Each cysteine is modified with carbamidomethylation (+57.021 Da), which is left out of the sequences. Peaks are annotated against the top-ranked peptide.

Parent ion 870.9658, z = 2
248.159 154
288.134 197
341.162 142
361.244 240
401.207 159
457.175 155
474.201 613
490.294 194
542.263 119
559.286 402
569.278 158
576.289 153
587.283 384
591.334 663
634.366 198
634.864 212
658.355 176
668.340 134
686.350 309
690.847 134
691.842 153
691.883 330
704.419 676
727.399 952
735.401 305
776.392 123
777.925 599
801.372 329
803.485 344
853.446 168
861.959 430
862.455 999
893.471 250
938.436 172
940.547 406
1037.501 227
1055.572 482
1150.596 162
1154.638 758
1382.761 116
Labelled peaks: 248.16 = y2, 288.13 = b2, 341.16 = b3-H2O, 361.24 = y3, 474.20 = b4, 490.29 = y4, 559.29 = a5, 569.28 = b5-H2O, 587.28 = b5, 591.33 = y5, 634.37 = y11^2, 634.86 = y11^2 iso1, 658.36 = a6, 668.34 = b6-H2O, 686.35 = b6, 690.85 = b12^2, 691.88 = y12^2, 704.42 = y6, 727.40 = y13^2, 777.93 = y14^2, 801.37 = b7, 803.49 = y7, 861.96 = parent-H2O^2, 862.46 = parent-NH3^2, 938.44 = b8, 940.55 = y8, 1037.50 = b9, 1055.57 = y9, 1150.60 = b10, 1154.64 = y10, 1382.76 = y12
Peptide call: WTADIVDHVLTELTK (99%)
Mods: none
Theoretical neutral mass: 1739.9094 Da
Precursor mass error: +4.4 ppm
Backbone bonds with an ion: 13 of 14
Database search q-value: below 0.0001
Neutral mass: 1739.917 Da
Residues whose order the peaks leave open: T14-K15

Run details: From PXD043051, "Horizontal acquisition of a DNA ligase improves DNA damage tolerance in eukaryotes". Taxonomy: Adineta vaga. Conditions of this sample: material: whole animal soluble protein extract. Enzymatic digestion was performed using trypsin. Instrument | timsTOF Pro.